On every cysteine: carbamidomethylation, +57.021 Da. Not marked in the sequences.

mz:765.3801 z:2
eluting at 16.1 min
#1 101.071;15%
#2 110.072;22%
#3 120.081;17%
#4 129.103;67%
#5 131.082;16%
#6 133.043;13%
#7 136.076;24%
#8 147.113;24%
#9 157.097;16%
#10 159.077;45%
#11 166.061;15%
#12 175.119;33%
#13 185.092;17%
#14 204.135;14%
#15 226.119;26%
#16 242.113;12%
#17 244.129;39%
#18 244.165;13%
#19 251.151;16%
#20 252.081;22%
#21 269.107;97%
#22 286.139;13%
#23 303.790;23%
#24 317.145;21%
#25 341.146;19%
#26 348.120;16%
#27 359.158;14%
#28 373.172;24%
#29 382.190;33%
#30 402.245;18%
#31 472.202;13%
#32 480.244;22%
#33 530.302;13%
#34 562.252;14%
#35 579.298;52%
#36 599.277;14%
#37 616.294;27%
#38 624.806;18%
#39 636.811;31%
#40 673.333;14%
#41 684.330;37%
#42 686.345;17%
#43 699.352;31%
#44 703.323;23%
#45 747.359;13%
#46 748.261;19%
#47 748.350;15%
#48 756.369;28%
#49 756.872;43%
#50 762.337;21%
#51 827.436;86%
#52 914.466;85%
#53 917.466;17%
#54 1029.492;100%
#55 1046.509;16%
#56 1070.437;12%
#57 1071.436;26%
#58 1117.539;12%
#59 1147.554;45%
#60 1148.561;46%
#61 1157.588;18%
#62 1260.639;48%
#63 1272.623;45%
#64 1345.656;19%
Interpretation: SAVDKDSPAEQGGLR
Confidence: 99%
Mods: none; Calculated mass: 1528.7481 Da; Bond coverage: 9 of 14; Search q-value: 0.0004
Fragment ions:
#1 101.071;15% "Q immonium"
#2 110.072;22% "?"
#3 120.081;17% "?"
#4 129.103;67% "?"
#5 131.082;16% "a2"
#6 133.043;13% "?"
#7 136.076;24% "?"
#8 147.113;24% "?"
#9 157.097;16% "internal SP-28"
#10 159.077;45% "b2"
#11 166.061;15% "?"
#12 175.119;33% "y1"
#13 185.092;17% "internal SP"
#14 204.135;14% "?"
#15 226.119;26% "?"
#16 242.113;12% "?"
#17 244.129;39% "internal DK"
#18 244.165;13% "?"
#19 251.151;16% "?"
#20 252.081;22% "?"
#21 269.107;97% "?"
#22 286.139;13% "internal AVD"
#23 303.790;23% "?"
#24 317.145;21% "?"
#25 341.146;19% "?"
#26 348.120;16% "?"
#27 359.158;14% "internal DKD"
#28 373.172;24% "b4"
#29 382.190;33% "?"
#30 402.245;18% "y4"
#31 472.202;13% "?"
#32 480.244;22% "?"
#33 530.302;13% "y5"
#34 562.252;14% "?"
#35 579.298;52% "y11^2+"
#36 599.277;14% "?"
#37 616.294;27% "b6"
#38 624.806;18% "?"
#39 636.811;31% "y12^2+"
#40 673.333;14% "?"
#41 684.330;37% "?"
#42 686.345;17% "y13^2+"
#43 699.352;31% "?"
#44 703.323;23% "b7"
#45 747.359;13% "?"
#46 748.261;19% "?"
#47 748.350;15% "?"
#48 756.369;28% "parent-18^2+"
#49 756.872;43% "parent-17^2+"
#50 762.337;21% "?"
#51 827.436;86% "y8"
#52 914.466;85% "y9"
#53 917.466;17% "?"
#54 1029.492;100% "y10"
#55 1046.509;16% "?"
#56 1070.437;12% "?"
#57 1071.436;26% "?"
#58 1117.539;12% "?"
#59 1147.554;45% "?"
#60 1148.561;46% "?"
#61 1157.588;18% "y11"
#62 1260.639;48% "?"
#63 1272.623;45% "y12"
#64 1345.656;19% "?"

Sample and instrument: Organism of origin: Actinia fragacea. Sample conditions: extract: SDT buffer protein extract, trypsin digest. Peptides were produced with trypsin as the protease. MS instrument: Q Exactive HF | fragmentation: HCD.